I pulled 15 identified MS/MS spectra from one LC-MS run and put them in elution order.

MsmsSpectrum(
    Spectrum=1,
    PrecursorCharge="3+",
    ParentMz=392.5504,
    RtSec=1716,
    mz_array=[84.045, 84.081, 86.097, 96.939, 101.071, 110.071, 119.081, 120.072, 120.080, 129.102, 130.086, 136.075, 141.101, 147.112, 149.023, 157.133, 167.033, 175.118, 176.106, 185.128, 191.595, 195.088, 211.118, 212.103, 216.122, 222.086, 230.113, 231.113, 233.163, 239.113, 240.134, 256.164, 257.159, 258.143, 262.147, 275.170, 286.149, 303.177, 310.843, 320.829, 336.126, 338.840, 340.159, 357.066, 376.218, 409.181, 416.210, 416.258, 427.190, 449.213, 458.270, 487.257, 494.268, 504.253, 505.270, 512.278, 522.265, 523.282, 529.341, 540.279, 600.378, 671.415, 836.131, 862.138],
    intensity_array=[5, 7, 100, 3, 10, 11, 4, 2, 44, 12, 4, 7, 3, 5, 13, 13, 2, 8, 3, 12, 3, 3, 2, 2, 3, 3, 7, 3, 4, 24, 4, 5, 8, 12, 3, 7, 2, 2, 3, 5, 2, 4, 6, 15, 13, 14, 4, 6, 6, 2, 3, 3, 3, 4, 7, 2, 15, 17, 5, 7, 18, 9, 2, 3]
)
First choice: THTSLLFTQK
Reliability: 99%
Runners-up: none found
Modified residues: none
Chemical formula: C53H86N14O16
Order not shown by the fragments: T1-H2
Peaks accounted for: imm(L/I) = 86.097, imm(F) = 120.080, b2 = 239.113, y4 = 523.282, b5-H2O = 522.265, b4-H2O = 409.181, y3 = 376.218, y1-H2O = 129.102, y2-NH3 = 258.143, imm(H) = 110.071, imm(Q) = 101.071, y2-H2O = 257.159, b5 = 540.279, y2 = 275.170, y4-H2O = 505.270, imm(K-NH3) = 84.081, int(TQ) = 230.113, b4 = 427.190, b3 = 340.159, y1 = 147.112, imm(Q-NH3) = 84.045, y1-NH3 = 130.086, y4 2+ = 262.147, a5 = 512.278, a2 = 211.118, int(TQ-H2O) = 212.103

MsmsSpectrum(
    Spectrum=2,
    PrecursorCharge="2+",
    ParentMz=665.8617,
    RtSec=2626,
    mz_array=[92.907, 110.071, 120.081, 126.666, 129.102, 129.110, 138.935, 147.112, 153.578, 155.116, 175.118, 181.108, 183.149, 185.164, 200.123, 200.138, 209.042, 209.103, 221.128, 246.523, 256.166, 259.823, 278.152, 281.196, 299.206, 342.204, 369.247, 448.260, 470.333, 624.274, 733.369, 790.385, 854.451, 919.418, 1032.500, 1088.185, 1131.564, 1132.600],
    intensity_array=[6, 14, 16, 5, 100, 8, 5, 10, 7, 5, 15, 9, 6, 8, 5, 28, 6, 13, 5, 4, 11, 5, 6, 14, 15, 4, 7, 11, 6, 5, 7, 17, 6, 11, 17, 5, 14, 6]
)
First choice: AKVLEGPGMGLMK
Reliability: 99%
Runners-up: none found
Modified residues: none
Chemical formula: C58H103N15O16S2
Order not shown by the fragments: A1-K2, L4-E5, P7-M9, G10-L11
Peaks accounted for: y1-H2O = 129.102, b2 = 200.138, y8 = 790.385, b3 = 299.206, b3-H2O = 281.196, y4 = 448.260, y1 = 147.112, y7 = 733.369, y2 = 278.152

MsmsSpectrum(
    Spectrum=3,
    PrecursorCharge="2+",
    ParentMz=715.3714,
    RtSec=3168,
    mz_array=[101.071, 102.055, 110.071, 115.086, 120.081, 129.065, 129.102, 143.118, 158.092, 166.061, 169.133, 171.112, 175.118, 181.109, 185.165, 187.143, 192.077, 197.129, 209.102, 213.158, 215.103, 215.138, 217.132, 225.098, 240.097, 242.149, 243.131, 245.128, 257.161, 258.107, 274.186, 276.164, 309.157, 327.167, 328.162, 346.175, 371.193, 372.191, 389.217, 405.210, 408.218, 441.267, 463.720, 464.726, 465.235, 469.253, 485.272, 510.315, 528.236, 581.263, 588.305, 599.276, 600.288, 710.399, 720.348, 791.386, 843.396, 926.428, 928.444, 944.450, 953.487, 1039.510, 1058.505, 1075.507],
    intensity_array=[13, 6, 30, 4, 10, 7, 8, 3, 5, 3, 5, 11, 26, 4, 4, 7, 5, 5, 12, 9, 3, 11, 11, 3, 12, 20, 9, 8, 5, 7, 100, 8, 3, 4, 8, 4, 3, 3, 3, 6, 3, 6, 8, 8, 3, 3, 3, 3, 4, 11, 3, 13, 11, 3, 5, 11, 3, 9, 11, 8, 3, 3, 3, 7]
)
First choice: AVALFHALSDETR
Reliability: 99%
Runners-up: none found
Modified residues: none
Chemical formula: C63H100N18O20
Order not shown by the fragments: A1-V2, L8-D10
Peaks accounted for: imm(H) = 110.071, y1 = 175.118, b3 = 242.149, y8 = 928.444, y7 = 791.386, b2 = 171.112, imm(F) = 120.081, y8 2+ = 464.726, y2 = 276.164, y9 = 1075.507, imm(E) = 102.055, y3 = 405.210, y6 = 720.348, y1-NH3 = 158.092, a2 = 143.118, int(ALFH) = 469.253, b7 = 710.399

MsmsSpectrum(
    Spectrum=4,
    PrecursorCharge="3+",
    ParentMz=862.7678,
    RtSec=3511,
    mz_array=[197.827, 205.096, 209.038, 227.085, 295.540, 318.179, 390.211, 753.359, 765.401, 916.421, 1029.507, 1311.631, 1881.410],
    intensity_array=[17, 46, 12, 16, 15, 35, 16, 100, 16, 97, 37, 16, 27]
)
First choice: GFLATTKLESLDSGHIYPHENTR
Reliability: 90%
Runners-up: none found
Modified residues: none
Chemical formula: C114H176N32O37
Order not shown by the fragments: G1-F2, A4-H15, P18-E20, N21-R23
Peaks accounted for: y6 = 753.359, y7 = 916.421, b2 = 205.096, y8 = 1029.507, b3 = 318.179, y3 = 390.211

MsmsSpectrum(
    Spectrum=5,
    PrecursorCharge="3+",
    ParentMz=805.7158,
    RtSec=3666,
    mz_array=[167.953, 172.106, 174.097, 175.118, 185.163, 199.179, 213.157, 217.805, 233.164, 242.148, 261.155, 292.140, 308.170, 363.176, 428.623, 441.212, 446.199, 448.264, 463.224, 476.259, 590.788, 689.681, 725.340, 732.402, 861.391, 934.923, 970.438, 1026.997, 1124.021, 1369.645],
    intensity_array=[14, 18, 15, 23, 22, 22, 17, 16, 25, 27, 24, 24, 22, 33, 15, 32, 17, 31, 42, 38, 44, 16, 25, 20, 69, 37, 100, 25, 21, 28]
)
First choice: APGHLAFPSNQDLADRFDSSGGR
Reliability: 90%
Runners-up: none found
Modified residues: none
Chemical formula: C103H155N33O35
Order not shown by the fragments: A1-P2, G3-H4, P8-D12, L13-D15, R16-D18, S19-G22
Peaks accounted for: y18 2+ = 970.438, y16 2+ = 861.391, y11 2+ = 590.788, y5 = 463.224, b5 = 476.259, y17 2+ = 934.923, b4 = 363.176, y8 2+ = 441.212, a5 = 448.264, y19 2+ = 1026.997, int(PGH) = 292.140, y1 = 175.118, int(GHL) = 308.170, y21 2+ = 1124.021, y5-NH3 = 446.199

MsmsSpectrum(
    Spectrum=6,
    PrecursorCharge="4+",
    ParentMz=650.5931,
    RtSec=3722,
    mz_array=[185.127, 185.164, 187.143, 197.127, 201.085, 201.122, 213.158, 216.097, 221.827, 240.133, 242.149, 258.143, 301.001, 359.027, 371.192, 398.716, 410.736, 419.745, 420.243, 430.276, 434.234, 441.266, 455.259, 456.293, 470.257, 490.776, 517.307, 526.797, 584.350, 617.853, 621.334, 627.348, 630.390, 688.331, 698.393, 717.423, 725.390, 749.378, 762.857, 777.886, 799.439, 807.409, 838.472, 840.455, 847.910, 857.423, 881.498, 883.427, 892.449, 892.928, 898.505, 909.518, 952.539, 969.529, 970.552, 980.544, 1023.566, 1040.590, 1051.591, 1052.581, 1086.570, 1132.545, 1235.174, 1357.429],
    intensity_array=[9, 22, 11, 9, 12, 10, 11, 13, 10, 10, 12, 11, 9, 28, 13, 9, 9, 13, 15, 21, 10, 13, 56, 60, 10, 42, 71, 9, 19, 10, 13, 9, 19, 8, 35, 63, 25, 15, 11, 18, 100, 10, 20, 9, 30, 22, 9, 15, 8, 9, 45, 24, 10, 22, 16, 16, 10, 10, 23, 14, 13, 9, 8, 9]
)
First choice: GLAELHVSAAHPGEQGASAVSLSGVVR
Reliability: 90%
Runners-up: none found
Modified residues: none
Chemical formula: C111H183N35O37
Order not shown by the fragments: G1-A3, L5-H6, V7-H11, P12-Q15, A17-A19, G24-R27
Peaks accounted for: y5 = 517.307, y7 = 717.423, b18-H2O 2+ = 847.910, y4 = 430.276, y6 = 630.390, b16 2+ = 777.886, b15 2+ = 749.378, b19-H2O 2+ = 883.427, b11 = 1086.570, b6 = 621.334, int(GAS) = 216.097, b4 = 371.192, b3 = 242.149, int(VSA) = 258.143, int(VSA-H2O) = 240.133, b19 2+ = 892.449
Apparently also in the isolation window: ETGRIPALAAAVTNQPAIR, charge 3, m/z 650.37; its peaks: y4 = 456.293, y5 = 584.350, y6 = 698.393, b7 = 725.390, y7 = 799.439, b8 = 838.472, y8 = 898.505, b9 = 909.518, b10 = 980.544, b11 = 1051.591

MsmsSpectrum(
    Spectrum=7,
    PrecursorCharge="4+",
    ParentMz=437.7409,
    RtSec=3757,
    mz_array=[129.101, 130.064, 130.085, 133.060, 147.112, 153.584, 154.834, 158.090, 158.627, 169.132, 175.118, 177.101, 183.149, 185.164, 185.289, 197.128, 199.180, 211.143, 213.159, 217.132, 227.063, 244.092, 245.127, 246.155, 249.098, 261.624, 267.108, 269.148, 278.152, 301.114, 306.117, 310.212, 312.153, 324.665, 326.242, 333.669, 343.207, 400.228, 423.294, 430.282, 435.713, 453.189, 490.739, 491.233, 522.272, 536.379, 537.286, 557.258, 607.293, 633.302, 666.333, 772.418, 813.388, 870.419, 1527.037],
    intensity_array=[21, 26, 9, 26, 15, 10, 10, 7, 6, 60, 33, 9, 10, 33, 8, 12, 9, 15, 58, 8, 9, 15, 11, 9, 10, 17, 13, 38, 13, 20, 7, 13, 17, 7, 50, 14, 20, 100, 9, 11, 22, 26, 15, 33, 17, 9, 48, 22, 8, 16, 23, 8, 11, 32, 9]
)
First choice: LVILPVDQGFEHGPAR
Reliability: 99%
Runners-up: none found
Modified residues: none
Chemical formula: C80H126N22O22
Order not shown by the fragments: L1-V2, L4-P5, D7-Q8
Peaks accounted for: y4 = 400.228, int(PV-CO) = 169.132, b2 = 213.159, b3 = 326.242, y5 = 537.286, y5 2+ = 269.148, y9-NH3 2+ = 491.233, a2 = 185.164, y1 = 175.118, y8 = 870.419, y6 = 666.333, y8 2+ = 435.713, y10 2+ = 557.258, y3 = 343.207, int(DQG) = 301.114, int(PVD) = 312.153, int(LP) = 211.143, y9-H2O 2+ = 490.739, int(DQ) = 244.092, y6 2+ = 333.669, int(LPV) = 310.212, int(EH) = 267.108, int(PV) = 197.128, y7 = 813.388, int(EH-H2O) = 249.098, int(LP-CO) = 183.149, int(VILP) = 423.294, b5 = 536.379, y2 = 246.155, y1-NH3 = 158.090, y6-H2O 2+ = 324.665

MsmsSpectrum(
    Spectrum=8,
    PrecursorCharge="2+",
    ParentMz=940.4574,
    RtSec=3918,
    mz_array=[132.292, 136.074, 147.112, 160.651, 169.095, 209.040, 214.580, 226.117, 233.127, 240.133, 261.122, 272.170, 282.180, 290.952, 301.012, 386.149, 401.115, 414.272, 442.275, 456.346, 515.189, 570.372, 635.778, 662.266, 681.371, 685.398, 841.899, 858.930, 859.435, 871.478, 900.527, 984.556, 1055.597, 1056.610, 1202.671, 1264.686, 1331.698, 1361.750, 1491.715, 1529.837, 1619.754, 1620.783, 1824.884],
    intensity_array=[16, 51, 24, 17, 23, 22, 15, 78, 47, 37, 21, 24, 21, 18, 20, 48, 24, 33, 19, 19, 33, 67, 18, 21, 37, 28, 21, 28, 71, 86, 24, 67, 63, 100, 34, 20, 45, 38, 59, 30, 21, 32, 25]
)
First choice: YPQC(+57.02)EFALWDRPVAK
Reliability: 99%
Runners-up: none found
Modified residues: carbamidomethylation on C4
Chemical formula: C87H126N22O23S
Order not shown by the fragments: P12-A14
Peaks accounted for: y7 = 871.478, int(PQ) = 226.117, y5 = 570.372, y8 = 984.556, y9 = 1055.597, y12 = 1491.715, imm(Y) = 136.074, int(PQC(+57.02)) = 386.149, a2 = 233.127, y11 = 1331.698, y10 = 1202.671, int(PQC(+57.02)E) = 515.189, y4 = 414.272, y6 = 685.398, y14 2+ = 858.930, y1 = 147.112, b2 = 261.122

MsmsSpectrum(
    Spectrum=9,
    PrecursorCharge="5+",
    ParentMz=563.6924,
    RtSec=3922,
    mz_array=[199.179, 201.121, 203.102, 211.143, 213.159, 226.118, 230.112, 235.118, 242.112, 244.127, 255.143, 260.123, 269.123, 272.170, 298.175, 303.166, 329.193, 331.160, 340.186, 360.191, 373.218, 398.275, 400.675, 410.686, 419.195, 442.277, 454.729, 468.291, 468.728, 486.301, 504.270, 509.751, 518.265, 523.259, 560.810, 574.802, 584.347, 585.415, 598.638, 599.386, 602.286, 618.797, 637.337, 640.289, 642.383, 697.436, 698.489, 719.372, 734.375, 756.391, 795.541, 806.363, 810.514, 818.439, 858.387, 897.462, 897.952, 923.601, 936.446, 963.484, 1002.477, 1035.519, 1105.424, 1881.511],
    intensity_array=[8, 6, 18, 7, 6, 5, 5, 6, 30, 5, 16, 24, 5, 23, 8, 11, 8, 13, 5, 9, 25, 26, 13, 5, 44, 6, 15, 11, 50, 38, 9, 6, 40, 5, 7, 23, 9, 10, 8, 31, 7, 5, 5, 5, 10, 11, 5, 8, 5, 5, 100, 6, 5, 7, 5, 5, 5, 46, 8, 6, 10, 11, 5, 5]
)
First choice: KAEQAGHDVVIVTSDKDMYQLLTPR
Reliability: 90%
Runners-up: none found
Modified residues: none
Chemical formula: C122H200N34O40S
Order not shown by the fragments: K1-D8, T13-D17, M18-Q20, P24-R25
Peaks accounted for: b9 2+ = 468.728, b8 2+ = 419.195, b10 2+ = 518.265, y4 = 486.301, y5 = 599.386, y3 = 373.218, y2 = 272.170, b11 2+ = 574.802, y2-NH3 = 255.143, int(SDK) = 331.160, b10 = 1035.519, y4-H2O = 468.291, b17 3+ = 598.638, b9 = 936.446, b10-NH3 2+ = 509.751, b17 2+ = 897.462, y13 3+ = 523.259, b8-NH3 2+ = 410.686

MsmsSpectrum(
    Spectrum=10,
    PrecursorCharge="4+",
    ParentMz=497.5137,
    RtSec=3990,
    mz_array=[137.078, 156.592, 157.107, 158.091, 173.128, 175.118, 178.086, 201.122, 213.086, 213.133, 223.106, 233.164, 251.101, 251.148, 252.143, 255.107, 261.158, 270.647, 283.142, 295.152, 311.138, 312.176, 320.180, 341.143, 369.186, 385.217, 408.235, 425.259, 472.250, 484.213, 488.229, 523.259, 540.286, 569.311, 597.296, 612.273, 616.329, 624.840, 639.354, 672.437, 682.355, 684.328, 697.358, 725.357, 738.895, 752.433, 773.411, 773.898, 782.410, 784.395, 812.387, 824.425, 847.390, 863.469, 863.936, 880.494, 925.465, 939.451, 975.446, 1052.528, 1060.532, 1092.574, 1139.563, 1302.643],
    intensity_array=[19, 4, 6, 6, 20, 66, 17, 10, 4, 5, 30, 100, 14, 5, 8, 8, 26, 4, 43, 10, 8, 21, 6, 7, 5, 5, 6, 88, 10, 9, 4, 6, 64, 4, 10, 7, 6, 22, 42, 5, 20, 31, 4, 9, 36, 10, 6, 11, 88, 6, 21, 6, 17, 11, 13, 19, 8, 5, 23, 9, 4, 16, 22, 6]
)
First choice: IFYSIDRPDQIVDIHR
Reliability: 99%
Runners-up: none found
Modified residues: none
Chemical formula: C90H139N25O26
Order not shown by the fragments: I1-F2, P8-D9
Peaks accounted for: a2 = 233.164, y3 = 425.259, y13 2+ = 782.410, y1 = 175.118, y4 = 540.286, int(FY-CO) = 283.142, y5 = 639.354, y12 2+ = 738.895, int(YS-CO) = 223.106, b2 = 261.158, y10 2+ = 624.840, y2 = 312.176, y11 2+ = 682.355, int(SI-CO) = 173.128, y7 = 880.494, y9 = 1092.574, int(YS) = 251.101, y14 2+ = 863.936, y13-NH3 2+ = 773.898, y7-NH3 = 863.469, int(SI) = 201.122, y6 = 752.433, int(SIDR) = 472.250, y2-NH3 = 295.152, int(DRPD) = 484.213, int(FY) = 311.138, int(PDQ) = 341.143, y5 2+ = 320.180, y1-H2O = 157.107, y13-H2O 2+ = 773.411, y1-NH3 = 158.091, y3-NH3 = 408.235, y4-NH3 = 523.259, y10-NH3 2+ = 616.329, int(DRP) = 369.186, int(IH) = 251.148, y3 2+ = 213.133, int(IDR) = 385.217, int(PD) = 213.086, y4 2+ = 270.647, y2 2+ = 156.592

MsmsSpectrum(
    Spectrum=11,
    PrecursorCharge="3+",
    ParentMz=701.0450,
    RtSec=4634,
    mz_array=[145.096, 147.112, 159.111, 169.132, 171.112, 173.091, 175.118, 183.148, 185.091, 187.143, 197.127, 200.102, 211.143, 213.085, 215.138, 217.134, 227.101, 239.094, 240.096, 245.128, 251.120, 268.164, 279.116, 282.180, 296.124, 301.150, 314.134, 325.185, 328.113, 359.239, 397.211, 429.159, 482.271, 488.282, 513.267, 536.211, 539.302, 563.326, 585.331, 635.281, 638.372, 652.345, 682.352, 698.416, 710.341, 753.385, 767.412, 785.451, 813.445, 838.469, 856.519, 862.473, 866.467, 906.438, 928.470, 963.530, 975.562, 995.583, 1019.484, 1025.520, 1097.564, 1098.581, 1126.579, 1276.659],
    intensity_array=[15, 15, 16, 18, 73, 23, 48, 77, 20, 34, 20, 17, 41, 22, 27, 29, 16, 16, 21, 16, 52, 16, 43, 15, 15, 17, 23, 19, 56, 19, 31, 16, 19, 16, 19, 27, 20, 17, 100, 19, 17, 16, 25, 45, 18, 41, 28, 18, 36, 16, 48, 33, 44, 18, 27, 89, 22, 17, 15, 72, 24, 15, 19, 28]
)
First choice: AVSLSHGPLLTPDDLPEAIR
Reliability: 99%
Runners-up: none found
Modified residues: none
Chemical formula: C93H153N25O30
Order not shown by the fragments: A1-V2, S3-G7, P8-L9, A18-I19
Peaks accounted for: y5 = 585.331, b2 = 171.112, y9 = 1025.520, int(PDD) = 328.113, y1 = 175.118, y6 = 698.416, y7 = 813.445, b9 = 862.473, y8 = 928.470, int(TPD) = 314.134, b10 = 975.562, y10 = 1126.579, y3 = 359.239, y9 2+ = 513.267, int(GPL) = 268.164, b7 = 652.345, y4 = 488.282, int(TPDD) = 429.159, int(TPD-H2O) = 296.124
Apparently also in the isolation window: RGPIEEALMGAPIADPTDPVEVGHVAR, charge 4, m/z 700.11; its peaks: y5 = 539.302, y6 = 638.372, b6 = 682.352, b7 = 753.385, y7 = 767.412, b8 = 866.467, y9 = 963.530, y12 = 1276.659

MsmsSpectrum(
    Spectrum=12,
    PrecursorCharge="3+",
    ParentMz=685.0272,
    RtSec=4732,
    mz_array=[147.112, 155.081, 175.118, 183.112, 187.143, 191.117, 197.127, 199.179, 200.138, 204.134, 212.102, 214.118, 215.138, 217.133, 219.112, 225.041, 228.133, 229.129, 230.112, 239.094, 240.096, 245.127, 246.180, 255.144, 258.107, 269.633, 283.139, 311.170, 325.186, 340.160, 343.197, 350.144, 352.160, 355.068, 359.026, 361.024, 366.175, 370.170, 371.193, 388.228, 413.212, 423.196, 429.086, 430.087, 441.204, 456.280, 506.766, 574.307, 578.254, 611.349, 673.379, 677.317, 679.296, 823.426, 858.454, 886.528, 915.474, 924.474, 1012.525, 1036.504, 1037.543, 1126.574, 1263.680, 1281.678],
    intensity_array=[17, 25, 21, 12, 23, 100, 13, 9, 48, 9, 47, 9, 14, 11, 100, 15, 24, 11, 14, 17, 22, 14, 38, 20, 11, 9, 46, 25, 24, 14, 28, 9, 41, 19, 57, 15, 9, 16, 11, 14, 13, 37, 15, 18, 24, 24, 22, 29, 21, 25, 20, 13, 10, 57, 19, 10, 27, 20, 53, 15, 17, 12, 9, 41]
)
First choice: AFIPGGASAPFLTPDHLDVK
Reliability: 90%
Runners-up: none found
Modified residues: none
Chemical formula: C96H145N23O27
Order not shown by the fragments: A1-F2, I3-A9, P10-L12, P14-D15, H16-D18
Peaks accounted for: b2 = 219.112, a2 = 191.117, y7 = 823.426, int(PGG) = 212.102, int(PGGA) = 283.139, y11 = 1281.678, y2 = 246.180, y3-H2O = 343.197, y5 = 611.349, y4-H2O = 456.280, int(IPGG) = 325.186, int(PGGASA) = 441.204, int(PDHLD) = 578.254, y8 = 924.474, y1 = 147.112, int(PGGAS) = 370.170, int(ASA) = 230.112, int(PDHLDV) = 677.317, int(PDH) = 350.144, int(DHL) = 366.175
Apparently also in the isolation window: ITQLIEQVNPGGQVWNVR, charge 3, m/z 684.37; its peaks: y1 = 175.118, b2 = 215.138, y3 = 388.228, y4 = 574.307, y5 = 673.379, y7 = 858.454, y8 = 915.474, y9 = 1012.525, y10 = 1126.574

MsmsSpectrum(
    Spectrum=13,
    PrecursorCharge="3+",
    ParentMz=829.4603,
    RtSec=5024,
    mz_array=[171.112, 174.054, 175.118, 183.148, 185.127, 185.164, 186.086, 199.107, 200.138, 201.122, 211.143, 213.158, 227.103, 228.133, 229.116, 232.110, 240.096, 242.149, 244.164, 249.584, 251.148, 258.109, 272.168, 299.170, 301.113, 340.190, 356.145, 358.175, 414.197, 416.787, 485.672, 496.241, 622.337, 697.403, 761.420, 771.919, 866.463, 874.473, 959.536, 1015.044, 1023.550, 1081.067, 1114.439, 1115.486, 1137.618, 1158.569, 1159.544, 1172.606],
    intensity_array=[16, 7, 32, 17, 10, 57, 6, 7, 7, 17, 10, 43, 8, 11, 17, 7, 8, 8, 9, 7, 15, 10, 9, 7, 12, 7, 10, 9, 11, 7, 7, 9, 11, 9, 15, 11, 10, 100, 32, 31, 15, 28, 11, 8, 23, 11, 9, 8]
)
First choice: LVLDQGLPEETLLNVNVPNRPR
Reliability: 90%
Runners-up: none found
Modified residues: none
Chemical formula: C109H184N32O34
Order not shown by the fragments: L1-V2, G6-L7, P8-E9, E10-R20
Peaks accounted for: y15 2+ = 874.473, a2 = 185.164, b2 = 213.158, y17 2+ = 959.536, y1 = 175.118, y18-NH3 2+ = 1015.044, y19 2+ = 1081.067, y20 2+ = 1137.618, int(LD-CO) = 201.122, int(LP-CO) = 183.148, int(LD) = 229.116, int(GL) = 171.112, y18 2+ = 1023.550, y13 2+ = 761.420, int(DQG) = 301.113, int(LDQG) = 414.197, y5-NH3 = 622.337, int(LN) = 228.133, int(LP) = 211.143, int(PEE) = 356.145, y2 = 272.168, int(PE) = 227.103, int(PE-CO) = 199.107, int(LN-CO) = 200.138, int(QGL) = 299.170, int(QG) = 186.086

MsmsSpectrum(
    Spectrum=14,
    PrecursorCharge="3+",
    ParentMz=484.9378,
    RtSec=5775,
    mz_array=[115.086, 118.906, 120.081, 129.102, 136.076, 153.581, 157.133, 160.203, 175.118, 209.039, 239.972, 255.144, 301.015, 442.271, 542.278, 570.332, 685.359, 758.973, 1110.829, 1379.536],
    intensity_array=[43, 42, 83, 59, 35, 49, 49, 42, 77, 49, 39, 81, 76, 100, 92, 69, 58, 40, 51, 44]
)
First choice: LAIEDLLDQGLPR
Reliability: 90%
Runners-up: none found
Modified residues: none
Chemical formula: C64H109N17O21
Order not shown by the fragments: L1-D5, G10-P12
Peaks accounted for: y4 = 442.271, b5 = 542.278, y2-NH3 = 255.144, y1 = 175.118, y5 = 570.332, y6 = 685.359, a2 = 157.133

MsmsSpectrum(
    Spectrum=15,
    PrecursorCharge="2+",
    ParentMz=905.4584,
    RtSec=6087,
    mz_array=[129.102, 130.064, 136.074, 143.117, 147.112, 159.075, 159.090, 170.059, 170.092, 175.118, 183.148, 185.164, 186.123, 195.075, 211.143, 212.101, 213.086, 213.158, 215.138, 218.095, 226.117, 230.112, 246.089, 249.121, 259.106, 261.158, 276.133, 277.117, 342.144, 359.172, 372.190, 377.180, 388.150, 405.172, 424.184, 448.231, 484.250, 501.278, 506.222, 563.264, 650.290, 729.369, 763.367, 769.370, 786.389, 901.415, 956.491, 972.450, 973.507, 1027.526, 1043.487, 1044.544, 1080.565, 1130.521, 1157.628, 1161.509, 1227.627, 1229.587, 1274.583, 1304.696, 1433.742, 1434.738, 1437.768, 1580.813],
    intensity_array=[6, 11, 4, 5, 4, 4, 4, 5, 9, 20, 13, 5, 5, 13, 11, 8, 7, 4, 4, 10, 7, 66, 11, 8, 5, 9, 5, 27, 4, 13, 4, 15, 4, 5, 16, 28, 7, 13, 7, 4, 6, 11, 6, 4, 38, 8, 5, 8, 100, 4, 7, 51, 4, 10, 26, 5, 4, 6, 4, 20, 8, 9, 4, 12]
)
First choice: TQFEFLAPILSDC(+57.02)LR
Reliability: 99%
Runners-up: none found
Modified residues: carbamidomethylation on C13
Chemical formula: C82H128N20O24S
Order not shown by the fragments: T1-Q2, P8-I9, S11-D12, C13-L14
Peaks accounted for: y8 = 973.507, b2 = 230.112, y9 = 1044.544, y3 = 448.231, int(FE) = 277.117, y10 = 1157.628, y1 = 175.118, y11 = 1304.696, int(FEF) = 424.184, b3 = 377.180, int(PI-CO) = 183.148, b3-H2O = 359.172, y13 = 1580.813, int(PI) = 211.143, y12 M+1 = 1434.738, int(FL) = 261.158, int(FE-CO) = 249.121, b2-H2O = 212.101, y12 = 1433.742, b2-NH3 = 213.086, b4 = 506.222, y6 = 763.367, y5 = 650.290, int(QFE) = 405.172, int(QF) = 276.133, int(FE-H2O) = 259.106, y8-NH3 = 956.491, y9-NH3 = 1027.526

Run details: The biological source of the sample is Nitrospira moscoviensis. Sample conditions: run type: fraction series; strain: M-1; genome: NZ_CP011801.1; material: cells; medium: NOB mineral salts medium with nitrite; setting: membrane bioreactor, steady state; extract: soluble protein fraction, high pH reversed-phase fractionated; fraction: high pH fraction 6. Proteolysis: trypsin. Measured on Q Exactive.